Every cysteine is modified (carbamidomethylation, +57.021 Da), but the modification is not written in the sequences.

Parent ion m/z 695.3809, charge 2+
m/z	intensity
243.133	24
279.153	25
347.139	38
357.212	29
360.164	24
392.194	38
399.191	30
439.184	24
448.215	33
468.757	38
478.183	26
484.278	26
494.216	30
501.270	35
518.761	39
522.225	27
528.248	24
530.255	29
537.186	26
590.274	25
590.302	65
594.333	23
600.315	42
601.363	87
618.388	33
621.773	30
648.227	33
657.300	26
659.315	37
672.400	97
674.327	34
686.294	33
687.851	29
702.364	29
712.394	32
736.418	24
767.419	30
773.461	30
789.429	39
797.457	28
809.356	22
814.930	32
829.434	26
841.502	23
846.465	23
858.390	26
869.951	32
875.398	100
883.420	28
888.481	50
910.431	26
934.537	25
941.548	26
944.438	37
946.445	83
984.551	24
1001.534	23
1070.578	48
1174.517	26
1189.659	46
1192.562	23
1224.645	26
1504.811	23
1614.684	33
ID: SLTSLDTALAELR
ID confidence: probable, 90%
Lower-ranked matches: none
Observed mass: 1388.747 Da
Labelled peaks:
484.278,b5-H2O+
601.363,y5+
672.400,y6+
773.461,y7+
888.481,y8+
984.551,y9-NH3+
1070.578,y10-H2O+
1189.659,y11+

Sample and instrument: Sample from Mus musculus. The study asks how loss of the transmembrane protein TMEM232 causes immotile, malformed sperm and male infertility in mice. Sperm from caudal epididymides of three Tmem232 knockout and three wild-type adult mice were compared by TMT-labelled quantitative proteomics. Recorded for this sample: material: sperm from caudal epididymis; time: 8 weeks old; multiplexed genotypes: Tmem232 knockout and wild type. The protease here was trypsin. Mass spectrometer: timsTOF Pro. Processing: isotope clusters collapsed and converted to charge 1; other peaks left as measured.